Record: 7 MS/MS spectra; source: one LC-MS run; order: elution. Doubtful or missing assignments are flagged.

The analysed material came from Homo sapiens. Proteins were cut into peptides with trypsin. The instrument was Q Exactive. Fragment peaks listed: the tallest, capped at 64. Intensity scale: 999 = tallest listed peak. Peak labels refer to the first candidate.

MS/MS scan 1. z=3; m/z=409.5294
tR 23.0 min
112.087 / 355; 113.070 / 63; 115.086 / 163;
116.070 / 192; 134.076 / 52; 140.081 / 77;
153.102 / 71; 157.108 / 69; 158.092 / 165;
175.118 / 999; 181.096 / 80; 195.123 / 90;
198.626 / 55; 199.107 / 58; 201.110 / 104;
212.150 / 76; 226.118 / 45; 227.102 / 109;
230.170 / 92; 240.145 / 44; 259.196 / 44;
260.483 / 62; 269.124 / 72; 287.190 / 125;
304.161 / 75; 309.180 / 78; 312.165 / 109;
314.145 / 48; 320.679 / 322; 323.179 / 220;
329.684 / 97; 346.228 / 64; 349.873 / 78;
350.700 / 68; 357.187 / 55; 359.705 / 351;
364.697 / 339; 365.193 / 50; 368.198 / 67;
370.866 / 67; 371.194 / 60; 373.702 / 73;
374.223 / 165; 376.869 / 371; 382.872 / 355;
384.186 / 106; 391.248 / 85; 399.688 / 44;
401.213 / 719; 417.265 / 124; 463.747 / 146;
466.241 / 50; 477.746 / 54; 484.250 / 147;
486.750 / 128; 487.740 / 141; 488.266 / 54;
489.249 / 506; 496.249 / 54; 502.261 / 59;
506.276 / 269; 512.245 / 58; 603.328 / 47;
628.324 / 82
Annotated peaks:
m/z 175.12: y1 +R
m/z 304.16: y2 +E
m/z 401.21: y3 +P
m/z 201.11: y3^2
m/z 287.19: b1 +[+229.1629]-G
m/z 374.22: b2 +S
m/z 489.25: b3 +D
m/z 323.18: b4^2 +R
m/z 157.11: y1-18
m/z 158.09: y1-17
m/z 384.19: y3-17
m/z 484.25: y4-98
m/z 320.68: y5-98^2
m/z 628.32: b4-17
m/z 364.70: b5-98^2
m/z 477.75: b7-98^2
m/z 259.20: a1
m/z 346.23: a2
m/z 376.87: precursor-98^3
m/z 199.11: internal PE-28
m/z 227.10: internal PE
m/z 112.09: imm. R-17
m/z 230.17: intact tag
Peptide candidates:
1) [+229.1629]-GSDRT[+79.9663]PER (0.99)
Formula: C43[13C]4H81N15[15N]O20P
Monoisotopic mass: 1225.5655 Da
Intensity explained: 57%
Taxon: Homo sapiens

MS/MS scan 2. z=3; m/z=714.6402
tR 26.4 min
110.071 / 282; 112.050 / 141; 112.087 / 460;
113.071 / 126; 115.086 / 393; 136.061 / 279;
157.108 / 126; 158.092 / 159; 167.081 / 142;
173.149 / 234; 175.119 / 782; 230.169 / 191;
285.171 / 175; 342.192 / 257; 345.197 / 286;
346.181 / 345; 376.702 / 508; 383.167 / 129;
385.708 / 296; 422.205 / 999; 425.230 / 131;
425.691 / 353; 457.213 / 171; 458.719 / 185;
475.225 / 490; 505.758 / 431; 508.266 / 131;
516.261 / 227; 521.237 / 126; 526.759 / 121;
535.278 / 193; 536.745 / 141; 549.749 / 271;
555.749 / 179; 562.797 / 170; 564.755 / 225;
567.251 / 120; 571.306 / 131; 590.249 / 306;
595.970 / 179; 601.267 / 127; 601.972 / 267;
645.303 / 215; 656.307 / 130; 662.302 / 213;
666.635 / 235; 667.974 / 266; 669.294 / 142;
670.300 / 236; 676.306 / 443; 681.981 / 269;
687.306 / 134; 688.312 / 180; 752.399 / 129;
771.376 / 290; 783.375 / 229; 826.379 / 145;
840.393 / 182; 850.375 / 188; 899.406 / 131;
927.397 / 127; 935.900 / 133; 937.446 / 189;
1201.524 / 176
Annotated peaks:
m/z 175.12: y1 +R
m/z 346.18: y4 +GGG
m/z 475.23: y5 +E
m/z 590.25: y6 +D
m/z 422.21: y8^2 +PR
m/z 345.20: b1 +[+229.1629]-D
m/z 516.26: b3 +GN
m/z 645.30: b4 +E
m/z 458.72: b6^2 +RD
m/z 157.11: y1-18
m/z 158.09: y1-17
m/z 457.21: y5-18
m/z 826.38: y8-17
m/z 521.24: y10-98^2
m/z 564.76: y11-98^2
m/z 850.38: y16-98^2
m/z 899.41: b6-17
m/z 536.75: b8-98^2
m/z 1201.52: b9-98
m/z 601.27: b9-98^2
m/z 681.98: precursor-98^3
m/z 112.09: imm. R-17
m/z 230.17: intact tag
Peptide candidates:
1) [+229.1629]-DGNERDSS[+79.9663]EPRDEGGGR (0.55)
2) [+229.1629]-DGNERDS[+79.9663]SEPRDEGGGR (0.45)
Positional isomers that this scan does not fully resolve.
Taxon: Homo sapiens

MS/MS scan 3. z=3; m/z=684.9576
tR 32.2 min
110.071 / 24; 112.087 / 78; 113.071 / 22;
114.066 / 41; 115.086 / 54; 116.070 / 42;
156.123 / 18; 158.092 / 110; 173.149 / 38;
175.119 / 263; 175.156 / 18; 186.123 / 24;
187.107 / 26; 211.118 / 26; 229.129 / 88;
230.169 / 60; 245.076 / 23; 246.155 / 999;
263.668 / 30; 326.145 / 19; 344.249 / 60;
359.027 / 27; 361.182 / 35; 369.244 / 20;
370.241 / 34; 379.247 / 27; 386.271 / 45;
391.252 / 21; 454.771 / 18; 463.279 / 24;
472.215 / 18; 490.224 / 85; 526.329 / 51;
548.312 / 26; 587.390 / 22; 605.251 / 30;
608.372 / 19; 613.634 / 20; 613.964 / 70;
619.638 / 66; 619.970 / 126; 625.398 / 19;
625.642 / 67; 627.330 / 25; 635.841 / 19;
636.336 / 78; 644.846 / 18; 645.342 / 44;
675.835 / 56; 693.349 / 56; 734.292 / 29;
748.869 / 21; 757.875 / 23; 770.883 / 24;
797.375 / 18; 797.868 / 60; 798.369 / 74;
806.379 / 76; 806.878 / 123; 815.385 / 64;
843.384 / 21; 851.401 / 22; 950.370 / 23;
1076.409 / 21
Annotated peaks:
m/z 175.12: y1 +R
m/z 246.16: y2 +A
m/z 361.18: y3 +D
m/z 490.22: y4 +E
m/z 605.25: y5 +D
m/z 734.29: y6 +E
m/z 950.37: y8 +SE
m/z 386.27: b1 +[+229.1629]-R
m/z 158.09: y1-17
m/z 229.13: y2-17
m/z 472.22: y4-18
m/z 1076.41: y10-98
m/z 526.33: b3-98
m/z 263.67: b3-98^2
m/z 625.40: b4-98
m/z 391.25: b5-98^2
m/z 245.08: internal ED
m/z 112.09: imm. R-17
m/z 230.17: intact tag
Peptide candidates:
1) [+229.1629]-RAS[+79.9663]VRGS[+79.9663]SEEDEDAR (0.55)
2) [+229.1629]-RAS[+79.9663]VRGSS[+79.9663]EEDEDAR (0.45)
Positional isomers that this scan does not fully resolve.
Taxon: Homo sapiens

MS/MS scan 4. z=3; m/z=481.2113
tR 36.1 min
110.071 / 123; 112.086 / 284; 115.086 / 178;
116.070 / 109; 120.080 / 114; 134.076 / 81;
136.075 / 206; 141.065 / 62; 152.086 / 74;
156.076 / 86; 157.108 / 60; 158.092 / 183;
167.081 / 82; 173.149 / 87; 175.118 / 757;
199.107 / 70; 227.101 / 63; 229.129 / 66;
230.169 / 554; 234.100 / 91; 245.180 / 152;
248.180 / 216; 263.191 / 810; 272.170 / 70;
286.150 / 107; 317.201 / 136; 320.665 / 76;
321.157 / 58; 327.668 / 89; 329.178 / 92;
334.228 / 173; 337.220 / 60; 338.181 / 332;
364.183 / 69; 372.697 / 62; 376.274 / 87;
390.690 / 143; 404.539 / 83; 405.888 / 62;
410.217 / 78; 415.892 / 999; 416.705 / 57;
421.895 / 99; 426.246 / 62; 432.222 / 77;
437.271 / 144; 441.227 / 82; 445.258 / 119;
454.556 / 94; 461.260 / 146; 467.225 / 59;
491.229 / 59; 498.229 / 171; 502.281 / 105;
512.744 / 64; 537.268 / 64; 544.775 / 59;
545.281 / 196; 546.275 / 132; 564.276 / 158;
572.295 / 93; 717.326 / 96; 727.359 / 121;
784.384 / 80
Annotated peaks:
m/z 376.27: y1 +K[+229.1629]
m/z 727.36: y4 +S[+79.9663]PS
m/z 364.18: y4^2
m/z 784.38: y5 +G
m/z 272.17: y3-17^2
m/z 230.17: intact tag
Peptide candidates:
1) [+229.1629]-C[+57.0215]S[+79.9663]TGS[+79.9663]PSK[+229.1629] (0.15)
2) [+229.1629]-C[+57.0215]STGS[+79.9663]PS[+79.9663]K[+229.1629] (0.10)
3) [+229.1629]-C[+57.0215]S[+79.9663]TGSPS[+79.9663]K[+229.1629] (0.10)
4) [+229.1629]-C[+57.0215]ST[+79.9663]GS[+79.9663]PSK[+229.1629] (0.05)
Positional isomers that this scan does not fully resolve.

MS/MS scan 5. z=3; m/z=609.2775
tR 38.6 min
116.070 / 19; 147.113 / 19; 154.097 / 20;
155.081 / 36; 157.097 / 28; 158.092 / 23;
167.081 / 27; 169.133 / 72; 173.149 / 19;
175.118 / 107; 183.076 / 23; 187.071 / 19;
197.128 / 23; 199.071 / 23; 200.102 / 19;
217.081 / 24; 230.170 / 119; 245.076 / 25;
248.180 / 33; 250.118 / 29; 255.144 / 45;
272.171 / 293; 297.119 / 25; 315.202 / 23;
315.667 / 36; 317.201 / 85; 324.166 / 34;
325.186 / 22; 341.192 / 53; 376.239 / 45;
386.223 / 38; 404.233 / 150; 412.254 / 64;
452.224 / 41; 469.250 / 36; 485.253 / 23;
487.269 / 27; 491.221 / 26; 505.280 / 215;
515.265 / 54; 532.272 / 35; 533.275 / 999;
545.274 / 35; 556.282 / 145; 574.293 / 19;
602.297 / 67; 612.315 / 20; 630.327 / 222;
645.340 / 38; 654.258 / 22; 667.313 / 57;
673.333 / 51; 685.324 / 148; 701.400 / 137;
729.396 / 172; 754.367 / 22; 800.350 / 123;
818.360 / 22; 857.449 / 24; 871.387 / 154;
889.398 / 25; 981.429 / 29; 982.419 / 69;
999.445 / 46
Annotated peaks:
m/z 175.12: y1 +R
m/z 272.17: y2 +P
m/z 654.26: y5 +SQS[+79.9663]
m/z 317.20: b1 +[+229.1629]-S
m/z 404.23: b2 +S
m/z 533.28: b3 +E
m/z 630.33: b4 +P
m/z 729.40: b5 +V
m/z 857.45: b6 +Q
m/z 158.09: y1-17
m/z 255.14: y2-17
m/z 341.19: y3-98
m/z 469.25: y4-98
m/z 556.28: y5-98
m/z 685.32: y6-98
m/z 800.35: y7-98
m/z 871.39: y8-98
m/z 999.45: y9-98
m/z 386.22: b2-18
m/z 515.27: b3-18
m/z 612.32: b4-18
m/z 376.24: a2
m/z 505.28: a3
m/z 701.40: a5
m/z 169.13: internal PV-28
m/z 187.07: internal AD
m/z 197.13: internal PV
m/z 199.07: internal SE-18
m/z 200.10: internal QA
m/z 217.08: internal SE
m/z 245.08: internal DE
m/z 325.19: internal PVQ
m/z 230.17: intact tag
Peptide candidates:
1) [+229.1629]-SSEPVQADESQS[+79.9663]PR (0.95)
Formula: C68[13C]4H118N20[15N]O32P
Monoisotopic mass: 1824.8094 Da
Intensity explained: 78%
Taxon: Homo sapiens

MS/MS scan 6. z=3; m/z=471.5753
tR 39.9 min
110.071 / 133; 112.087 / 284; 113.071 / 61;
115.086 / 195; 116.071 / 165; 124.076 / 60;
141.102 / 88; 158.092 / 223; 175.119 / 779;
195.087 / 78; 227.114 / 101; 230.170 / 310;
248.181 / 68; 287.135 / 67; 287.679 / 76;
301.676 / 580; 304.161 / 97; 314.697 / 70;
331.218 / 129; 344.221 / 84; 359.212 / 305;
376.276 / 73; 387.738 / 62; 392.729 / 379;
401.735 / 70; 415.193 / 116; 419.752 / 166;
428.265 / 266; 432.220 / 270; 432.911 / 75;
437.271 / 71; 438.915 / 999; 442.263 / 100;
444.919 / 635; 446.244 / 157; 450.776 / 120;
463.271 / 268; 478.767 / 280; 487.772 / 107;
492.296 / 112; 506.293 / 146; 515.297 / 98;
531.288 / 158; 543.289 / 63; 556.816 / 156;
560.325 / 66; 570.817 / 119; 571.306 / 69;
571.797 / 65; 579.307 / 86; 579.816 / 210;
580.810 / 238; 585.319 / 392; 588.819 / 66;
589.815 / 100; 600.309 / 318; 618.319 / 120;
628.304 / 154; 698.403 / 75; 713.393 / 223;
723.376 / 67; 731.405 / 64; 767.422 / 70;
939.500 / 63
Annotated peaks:
m/z 175.12: y1 +R
m/z 304.16: y2 +E
m/z 432.22: y3 +Q
m/z 531.29: y4 +V
m/z 359.21: b1 +[+229.1629]-E
m/z 446.24: b2 +S
m/z 301.68: b3^2 +R
m/z 158.09: y1-17
m/z 287.14: y2-17
m/z 415.19: y3-17
m/z 600.31: y5-98
m/z 713.39: y6-98
m/z 478.77: y8-98^2
m/z 585.32: b3-17
m/z 698.40: b4-17
m/z 392.73: b5-98^2
m/z 442.26: b6-98^2
m/z 506.29: b7-98^2
m/z 570.82: b8-98^2
m/z 331.22: a1
m/z 438.92: precursor-98^3
m/z 112.09: imm. R-17
m/z 230.17: intact tag
Peptide candidates:
1) [+229.1629]-ESRIS[+79.9663]VQER (0.99)
Formula: C52[13C]4H99N17[15N]O22P
Monoisotopic mass: 1411.7023 Da
Intensity explained: 57%
Taxon: Homo sapiens

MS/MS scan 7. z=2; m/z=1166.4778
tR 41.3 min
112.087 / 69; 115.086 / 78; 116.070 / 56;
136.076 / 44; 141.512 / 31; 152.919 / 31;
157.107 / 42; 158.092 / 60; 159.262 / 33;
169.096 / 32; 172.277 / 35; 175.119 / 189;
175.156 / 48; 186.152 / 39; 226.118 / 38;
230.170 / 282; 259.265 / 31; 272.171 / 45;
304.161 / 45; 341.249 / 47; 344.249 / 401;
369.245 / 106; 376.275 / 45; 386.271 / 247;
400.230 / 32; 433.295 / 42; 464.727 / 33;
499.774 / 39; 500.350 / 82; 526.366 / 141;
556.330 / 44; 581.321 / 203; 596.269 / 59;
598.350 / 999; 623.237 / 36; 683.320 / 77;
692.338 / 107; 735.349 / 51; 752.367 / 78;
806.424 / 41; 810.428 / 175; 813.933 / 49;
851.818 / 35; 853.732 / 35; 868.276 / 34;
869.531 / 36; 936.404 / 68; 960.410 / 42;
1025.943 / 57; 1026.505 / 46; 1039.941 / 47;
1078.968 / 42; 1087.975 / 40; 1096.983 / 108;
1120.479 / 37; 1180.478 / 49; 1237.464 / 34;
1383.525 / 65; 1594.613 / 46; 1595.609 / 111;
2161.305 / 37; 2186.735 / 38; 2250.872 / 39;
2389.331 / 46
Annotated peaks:
m/z 175.12: y1 +R
m/z 304.16: y2 +E
m/z 752.37: y5 +YER
m/z 386.27: b1 +[+229.1629]-R
m/z 598.35: b3 +PD
m/z 810.43: b5 +PD
m/z 157.11: y1-18
m/z 158.09: y1-17
m/z 581.32: b3-17
m/z 112.09: imm. R-17
m/z 136.08: imm. Y
m/z 230.17: intact tag
Peptide candidates:
1) [+229.1629]-RPDPDS[+79.9663]DEDEDYERER (0.90)
Formula: C88[13C]4H140N26[15N]O42P
Monoisotopic mass: 2330.9491 Da
Intensity explained: 45%
Taxon: Homo sapiens